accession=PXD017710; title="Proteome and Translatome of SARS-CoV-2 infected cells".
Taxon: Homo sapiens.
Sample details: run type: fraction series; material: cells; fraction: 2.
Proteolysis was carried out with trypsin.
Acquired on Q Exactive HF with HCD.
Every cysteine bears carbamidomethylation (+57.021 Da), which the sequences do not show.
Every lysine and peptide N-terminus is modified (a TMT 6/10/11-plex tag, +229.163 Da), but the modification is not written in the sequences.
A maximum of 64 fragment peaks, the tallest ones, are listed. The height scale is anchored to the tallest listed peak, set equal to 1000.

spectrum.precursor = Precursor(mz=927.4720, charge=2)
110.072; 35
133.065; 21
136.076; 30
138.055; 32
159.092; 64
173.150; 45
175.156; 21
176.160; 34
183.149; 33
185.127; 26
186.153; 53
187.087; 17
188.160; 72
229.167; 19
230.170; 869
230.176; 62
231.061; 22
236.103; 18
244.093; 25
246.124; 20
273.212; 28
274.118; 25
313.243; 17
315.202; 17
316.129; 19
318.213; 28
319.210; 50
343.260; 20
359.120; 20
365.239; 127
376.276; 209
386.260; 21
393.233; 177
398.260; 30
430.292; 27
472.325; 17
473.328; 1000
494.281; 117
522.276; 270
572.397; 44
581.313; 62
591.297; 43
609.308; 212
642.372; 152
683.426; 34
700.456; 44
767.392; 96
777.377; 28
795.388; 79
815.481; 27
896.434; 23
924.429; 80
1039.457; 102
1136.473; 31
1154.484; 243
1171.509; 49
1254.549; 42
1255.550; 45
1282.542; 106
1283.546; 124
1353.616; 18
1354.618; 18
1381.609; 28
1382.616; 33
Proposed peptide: YESWEDDQVPK
P(correct): 0.99
Other contenders: none
Modifications: only the fixed ones
Backbone bonds with an ion: 10 of 10
From protein: Lipopolysaccharide-responsive and beige-like anchor protein (LRBA, P50851)
Residues the ladder does not order: none
Explained peaks: 376.276 -> y1, 473.328 -> y2, 572.397 -> y3, 700.456 -> y4, 815.481 -> y5, 393.233 -> b1, 522.276 -> b2, 609.308 -> b3, 795.388 -> b4, 924.429 -> b5, 1039.457 -> b6, 1154.484 -> b7, 1282.542 -> b8, 1381.609 -> b9, 683.426 -> y4-17, 591.297 -> b3-18, 777.377 -> b4-18, 1136.473 -> b7-18, 365.239 -> a1, 494.281 -> a2, 581.313 -> a3, 767.392 -> a4, 896.434 -> a5, 1254.549 -> a8, 1353.616 -> a9, 231.061 -> internal-DD, 244.093 -> internal-DQ, 246.124 -> internal-SW-28, 274.118 -> internal-SW, 316.129 -> internal-WE, 359.120 -> internal-DDQ, 136.076 -> immonium Y, 159.092 -> immonium W, 230.170 -> tag ion, 1255.550 -> a8 isotope, 1283.546 -> b8 isotope, 1354.618 -> a9 isotope, 1382.616 -> b9 isotope